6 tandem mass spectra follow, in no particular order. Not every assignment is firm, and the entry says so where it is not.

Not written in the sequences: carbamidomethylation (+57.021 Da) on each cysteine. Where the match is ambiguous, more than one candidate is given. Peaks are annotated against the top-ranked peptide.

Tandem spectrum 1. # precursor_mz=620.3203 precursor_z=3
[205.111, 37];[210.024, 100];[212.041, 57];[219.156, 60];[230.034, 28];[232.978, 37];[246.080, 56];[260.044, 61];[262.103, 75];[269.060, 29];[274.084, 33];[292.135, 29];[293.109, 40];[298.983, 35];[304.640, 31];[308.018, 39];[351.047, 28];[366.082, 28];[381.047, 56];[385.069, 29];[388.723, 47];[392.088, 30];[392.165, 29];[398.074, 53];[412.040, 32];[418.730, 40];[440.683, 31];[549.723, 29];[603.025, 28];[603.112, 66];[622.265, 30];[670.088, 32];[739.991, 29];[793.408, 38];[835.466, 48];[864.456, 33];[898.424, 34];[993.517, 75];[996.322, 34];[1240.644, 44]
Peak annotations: -
Putative peptide: unidentified

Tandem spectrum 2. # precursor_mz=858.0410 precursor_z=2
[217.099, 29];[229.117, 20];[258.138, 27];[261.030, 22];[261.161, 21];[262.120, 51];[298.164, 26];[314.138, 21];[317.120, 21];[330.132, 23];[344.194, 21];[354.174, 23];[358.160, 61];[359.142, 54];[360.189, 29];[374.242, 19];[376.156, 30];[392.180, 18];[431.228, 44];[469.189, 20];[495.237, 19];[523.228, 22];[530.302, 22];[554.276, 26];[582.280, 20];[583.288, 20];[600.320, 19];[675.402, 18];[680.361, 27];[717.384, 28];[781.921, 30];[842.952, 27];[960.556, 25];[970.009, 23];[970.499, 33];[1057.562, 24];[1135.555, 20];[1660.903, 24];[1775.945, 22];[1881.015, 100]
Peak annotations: -
Putative peptide: unidentified

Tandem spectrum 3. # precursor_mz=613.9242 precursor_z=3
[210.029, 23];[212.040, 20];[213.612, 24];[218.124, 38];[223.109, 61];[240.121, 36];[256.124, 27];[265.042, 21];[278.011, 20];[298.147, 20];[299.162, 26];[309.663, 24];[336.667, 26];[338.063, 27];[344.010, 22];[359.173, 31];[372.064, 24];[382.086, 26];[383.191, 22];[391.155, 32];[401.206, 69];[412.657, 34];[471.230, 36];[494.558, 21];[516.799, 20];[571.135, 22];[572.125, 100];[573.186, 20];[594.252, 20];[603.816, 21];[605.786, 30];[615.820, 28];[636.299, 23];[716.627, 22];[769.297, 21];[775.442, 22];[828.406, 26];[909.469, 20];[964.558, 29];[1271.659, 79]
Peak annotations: 309.663 [y_5-H2O²⁺]
Putative peptide: ADSYESMM(+15.99)SWFDNLK (prob. 0.40); ADSYESM(+15.99)MSWFDNLK (prob. 0.20); anything else (prob. 0.40)
Localization is not certain.

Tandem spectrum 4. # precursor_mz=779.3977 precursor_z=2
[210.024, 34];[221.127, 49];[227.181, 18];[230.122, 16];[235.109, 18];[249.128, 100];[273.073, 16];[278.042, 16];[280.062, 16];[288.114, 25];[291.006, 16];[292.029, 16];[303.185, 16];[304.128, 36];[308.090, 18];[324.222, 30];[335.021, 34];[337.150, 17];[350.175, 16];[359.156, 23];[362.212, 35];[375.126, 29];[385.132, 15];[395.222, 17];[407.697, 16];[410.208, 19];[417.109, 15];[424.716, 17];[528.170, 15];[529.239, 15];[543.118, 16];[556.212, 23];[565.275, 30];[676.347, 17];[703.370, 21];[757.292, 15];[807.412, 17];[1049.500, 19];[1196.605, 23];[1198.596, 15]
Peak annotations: 565.275 [y_5], 807.412 [y_7], 1196.605 [y_10], 249.128 [b_2], 362.212 [b_3]
Putative peptide: TFLFEILEASMEK (prob. 0.90)
Monoisotopic mass: 1556.7796 Da | Bonds covered: 4 of 12 | From protein: Small ribosomal subunit protein bS1m (MRP51, Q02950)

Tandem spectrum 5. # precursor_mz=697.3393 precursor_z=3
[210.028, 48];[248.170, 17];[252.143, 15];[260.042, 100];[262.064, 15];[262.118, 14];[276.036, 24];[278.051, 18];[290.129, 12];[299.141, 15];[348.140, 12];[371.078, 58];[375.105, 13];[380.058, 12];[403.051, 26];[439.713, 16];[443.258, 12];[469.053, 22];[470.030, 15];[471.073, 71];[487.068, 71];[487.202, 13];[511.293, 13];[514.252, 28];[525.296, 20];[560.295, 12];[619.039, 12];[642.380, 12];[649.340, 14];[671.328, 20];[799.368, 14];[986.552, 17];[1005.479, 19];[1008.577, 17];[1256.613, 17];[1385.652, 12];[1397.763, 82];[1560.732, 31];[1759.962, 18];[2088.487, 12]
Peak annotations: 671.328 [b_6], 799.368 [b_7]
Putative peptide: LAEEDIQVEEFNYYVTK (prob. 0.60); anything else (prob. 0.40)

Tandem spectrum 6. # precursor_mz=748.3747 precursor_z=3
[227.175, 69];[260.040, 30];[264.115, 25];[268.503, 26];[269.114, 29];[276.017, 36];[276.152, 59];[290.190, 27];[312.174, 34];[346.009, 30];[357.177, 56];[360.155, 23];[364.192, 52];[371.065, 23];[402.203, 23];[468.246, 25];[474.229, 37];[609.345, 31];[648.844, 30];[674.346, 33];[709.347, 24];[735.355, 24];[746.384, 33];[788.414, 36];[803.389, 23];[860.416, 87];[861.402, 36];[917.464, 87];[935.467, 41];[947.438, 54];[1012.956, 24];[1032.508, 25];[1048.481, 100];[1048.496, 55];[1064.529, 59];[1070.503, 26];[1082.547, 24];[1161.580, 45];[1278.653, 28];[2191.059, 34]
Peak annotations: 276.152 [y_2], 803.389 [y_7], 402.203 [y_7²⁺], 860.416 [y_8], 947.438 [y_9], 474.229 [y_9²⁺], 1048.496 [y_10], 1161.580 [y_11], 227.175 [b_2], 935.467 [b_8], 1082.547 [b_9], 917.464 [b_8-H2O], 1064.529 [b_9-H2O], 1278.653 [b_11-H2O], 357.177 [int NIE], 360.155 [int TSGN]
Putative peptide: ILSYLEESFITSGNDANIEK (prob. 0.90)
Monoisotopic mass: 2242.1005 Da | Bonds covered: 8 of 19 | From protein: Ribonuclease P protein component, mitochondrial (RPM2, Q02773)

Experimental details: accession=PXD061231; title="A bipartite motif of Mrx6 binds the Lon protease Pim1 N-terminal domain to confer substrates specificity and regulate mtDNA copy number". Organism(s): Saccharomyces cerevisiae. Digest: trypsin. Acquired on impact II. The peak lists were processed by MaxQuant, which moves fragments of known charge to their 1+ m/z.